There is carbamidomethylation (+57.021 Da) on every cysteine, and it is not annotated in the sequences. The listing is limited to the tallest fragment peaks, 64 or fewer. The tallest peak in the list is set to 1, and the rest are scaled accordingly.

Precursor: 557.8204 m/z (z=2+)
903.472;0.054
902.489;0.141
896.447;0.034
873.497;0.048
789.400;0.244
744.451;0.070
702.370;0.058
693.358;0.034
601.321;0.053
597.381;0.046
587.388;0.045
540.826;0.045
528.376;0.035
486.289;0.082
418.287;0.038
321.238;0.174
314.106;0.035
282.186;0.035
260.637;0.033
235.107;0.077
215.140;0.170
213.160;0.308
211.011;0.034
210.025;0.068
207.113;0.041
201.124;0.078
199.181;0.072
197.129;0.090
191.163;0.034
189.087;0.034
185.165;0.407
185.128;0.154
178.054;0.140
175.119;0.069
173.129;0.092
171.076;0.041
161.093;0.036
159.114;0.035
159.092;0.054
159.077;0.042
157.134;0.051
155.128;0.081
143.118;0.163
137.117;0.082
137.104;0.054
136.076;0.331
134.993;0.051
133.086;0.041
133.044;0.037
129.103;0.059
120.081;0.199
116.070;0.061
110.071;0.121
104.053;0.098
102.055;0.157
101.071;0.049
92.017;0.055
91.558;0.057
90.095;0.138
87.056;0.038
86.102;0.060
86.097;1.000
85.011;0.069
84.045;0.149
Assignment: VLISTDLTSR[Label:13C(6)15N(4)] (prob. 99%)
Modifications: a heavy SILAC label on R10
Error: -0.6 ppm
Matched intensity: 37%
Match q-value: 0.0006
Taxon: Homo sapiens
Neutral mass: 1113.626 Da
Order not shown by the fragments: V1-L2, L7-S9
Labelled peaks: 86.097 [L/I immonium]; 185.128 [y1]; 185.165 [a2]; 213.160 [b2]; 486.289 [y4]; 601.321 [y5]; 702.370 [y6]; 789.400 [y7]; 902.489 [y8]

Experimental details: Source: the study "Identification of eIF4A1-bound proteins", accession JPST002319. The sample analysed here came from Homo sapiens. The study identifies proteins bound to the translation initiation factor eIF4A1 in HEK293 cells. Lysates from unlabelled naive cells and heavy-labelled cells expressing SBP-tagged eIF4A1 were subjected to streptavidin pulldown and pooled for a single SILAC LC-MS/MS analysis. Conditions of this sample: strain: HEK293; material: cells; extract: streptavidin pulldown; silac mix: light naive cells vs heavy SBP-tagged eIF4A1-expressing cells. The enzyme used for digestion was trypsin. Acquisition instrument: Q Exactive.